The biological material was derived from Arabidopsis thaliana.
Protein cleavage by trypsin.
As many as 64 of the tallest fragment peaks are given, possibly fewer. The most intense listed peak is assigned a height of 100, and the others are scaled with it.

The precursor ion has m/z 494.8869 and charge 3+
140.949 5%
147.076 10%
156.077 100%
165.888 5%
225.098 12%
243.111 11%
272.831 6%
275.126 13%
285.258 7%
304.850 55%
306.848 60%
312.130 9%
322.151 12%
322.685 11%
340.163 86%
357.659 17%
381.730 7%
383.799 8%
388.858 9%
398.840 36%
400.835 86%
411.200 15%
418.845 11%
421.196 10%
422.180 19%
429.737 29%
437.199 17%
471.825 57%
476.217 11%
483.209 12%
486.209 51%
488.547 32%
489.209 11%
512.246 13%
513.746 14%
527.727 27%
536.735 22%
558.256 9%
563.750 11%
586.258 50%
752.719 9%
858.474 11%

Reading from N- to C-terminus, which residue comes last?
H (histidine).

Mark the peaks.
ion	m/z
a2	147.08
y1	156.08
b4²⁺	225.10
y2	243.11
int. HH	275.13
b3	312.13
y3-H2O	322.15
y3	340.16
b6²⁺	357.66
y4	411.20
b7²⁺	422.18
b8²⁺	486.21
p-NH3³⁺	489.21
y5	512.25
b9-H2O²⁺	527.73
b9²⁺	536.74
a5	558.26
b5	586.26

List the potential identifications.
SSHHHQEQTAPSH [99%]